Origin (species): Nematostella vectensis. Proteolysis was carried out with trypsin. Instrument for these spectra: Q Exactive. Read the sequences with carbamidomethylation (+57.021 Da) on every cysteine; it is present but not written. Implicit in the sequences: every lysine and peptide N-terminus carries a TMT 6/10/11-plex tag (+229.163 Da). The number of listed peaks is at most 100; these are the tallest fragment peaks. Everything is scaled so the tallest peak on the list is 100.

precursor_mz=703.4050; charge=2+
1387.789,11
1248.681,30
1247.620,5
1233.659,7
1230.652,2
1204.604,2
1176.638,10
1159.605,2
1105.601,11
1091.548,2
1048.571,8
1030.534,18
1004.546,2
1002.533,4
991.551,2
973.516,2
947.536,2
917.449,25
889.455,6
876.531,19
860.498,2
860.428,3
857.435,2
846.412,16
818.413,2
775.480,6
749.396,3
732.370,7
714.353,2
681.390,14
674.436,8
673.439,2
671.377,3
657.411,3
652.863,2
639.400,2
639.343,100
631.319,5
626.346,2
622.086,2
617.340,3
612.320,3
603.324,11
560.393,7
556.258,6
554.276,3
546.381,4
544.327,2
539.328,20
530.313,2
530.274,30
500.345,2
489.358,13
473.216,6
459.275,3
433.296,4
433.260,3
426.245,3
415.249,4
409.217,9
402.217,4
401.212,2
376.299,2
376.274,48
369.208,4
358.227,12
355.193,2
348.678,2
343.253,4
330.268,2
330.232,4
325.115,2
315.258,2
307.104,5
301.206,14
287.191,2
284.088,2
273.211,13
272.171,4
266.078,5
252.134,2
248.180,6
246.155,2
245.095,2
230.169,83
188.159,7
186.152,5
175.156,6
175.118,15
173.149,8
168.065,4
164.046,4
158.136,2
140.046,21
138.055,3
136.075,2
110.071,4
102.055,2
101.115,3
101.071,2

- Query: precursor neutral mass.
  That works out to 1404.795 Da: (m/z − 1.00728) × 2.

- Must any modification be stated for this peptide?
  No, there is none to report.

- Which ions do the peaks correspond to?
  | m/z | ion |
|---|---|
| 101.071 | Imm-Q |
| 102.055 | Imm-E |
| 230.169 | whole tag |
| 330.232 | a1 |
| 358.227 | b1 |
| 376.274 | y1 |
| 433.296 | y2 |
| 459.275 | b2 |
| 546.381 | y3 |
| 603.324 | b4 |
| 657.411 | y4-H2O |
| 714.353 | b6-NH3 |
| 860.428 | b7 |
| 860.498 | y7 |
| 947.536 | y8 |
| 973.516 | b8 |
| 1002.533 | a9 |
| 1030.534 | b9 |
| 1048.571 | y9 |

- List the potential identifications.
  QTSGGAELGK
Reliability: 0.98

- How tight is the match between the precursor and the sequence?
  Compared with the calculated m/z (703.4062), the error amounts to -1.7 ppm.

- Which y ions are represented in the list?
  y1, y2, y3, y7, y8 and y9.

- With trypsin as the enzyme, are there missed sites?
  None were missed.